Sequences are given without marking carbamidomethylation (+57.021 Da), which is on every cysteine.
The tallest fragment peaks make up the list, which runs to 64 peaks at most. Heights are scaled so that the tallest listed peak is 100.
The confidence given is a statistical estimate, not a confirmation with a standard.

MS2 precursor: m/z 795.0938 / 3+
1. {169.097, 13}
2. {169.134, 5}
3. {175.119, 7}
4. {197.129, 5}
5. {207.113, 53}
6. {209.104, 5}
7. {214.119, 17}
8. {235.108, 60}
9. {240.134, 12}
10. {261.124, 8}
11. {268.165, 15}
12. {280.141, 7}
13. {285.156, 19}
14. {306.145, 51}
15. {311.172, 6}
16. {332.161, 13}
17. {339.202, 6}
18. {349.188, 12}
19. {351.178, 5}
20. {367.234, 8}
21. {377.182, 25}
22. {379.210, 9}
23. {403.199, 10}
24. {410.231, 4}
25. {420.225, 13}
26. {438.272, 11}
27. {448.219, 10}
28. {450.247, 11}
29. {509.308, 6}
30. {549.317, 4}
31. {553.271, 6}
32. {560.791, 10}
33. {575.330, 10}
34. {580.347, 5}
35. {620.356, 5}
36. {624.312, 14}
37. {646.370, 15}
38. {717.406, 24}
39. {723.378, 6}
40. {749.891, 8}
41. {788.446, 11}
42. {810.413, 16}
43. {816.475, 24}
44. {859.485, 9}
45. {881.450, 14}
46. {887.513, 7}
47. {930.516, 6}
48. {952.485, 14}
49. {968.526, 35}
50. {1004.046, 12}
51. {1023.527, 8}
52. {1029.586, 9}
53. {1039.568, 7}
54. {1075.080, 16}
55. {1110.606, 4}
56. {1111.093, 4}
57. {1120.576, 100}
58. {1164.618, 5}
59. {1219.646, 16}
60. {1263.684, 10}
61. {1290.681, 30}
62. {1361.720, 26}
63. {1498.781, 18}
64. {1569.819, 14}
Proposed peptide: YAAAAPVAVAHAAVPAAASVANTYR (confidence 99%)
Mods: none
Molecular formula: C107H167N31O31
Matched intensity: 81%
Backbone bonds with an ion: 19 of 24
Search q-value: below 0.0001
Peak assignments:
175.12	y1
553.27	y4
624.31	y5
723.38	y6
810.41	y7
881.45	y8
952.49	y9
1023.53	y10
1120.58	y11
560.79	y11²⁺
1219.65	y12
1290.68	y13
1361.72	y14
1498.78	y15
749.89	y15²⁺
1569.82	y16
968.53	y20²⁺
1004.05	y21²⁺
1039.57	y22²⁺
1075.08	y23²⁺
1110.61	y24²⁺
235.11	b2
306.15	b3
377.18	b4
448.22	b5
1164.62	b13
1263.68	b14
207.11	a2
349.19	a4
420.23	a5
169.10	int AP
169.13	int PV-CO
197.13	int PV
209.10	int AH
214.12	int AAA
240.13	int AAP
268.17	int APV
280.14	int AHA
285.16	int VAN
311.17	int AAAP
339.20	int AAPV
351.18	int AHAA
367.23	int PVAV
379.21	int AVAH
438.27	int PVAVA
575.33	int PVAVAH

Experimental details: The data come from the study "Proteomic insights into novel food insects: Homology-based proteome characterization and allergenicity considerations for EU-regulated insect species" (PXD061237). Conditions of this sample: material: dried whole insect powder. Proteins were subjected to digestion with trypsin. Instrument = Q Exactive HF.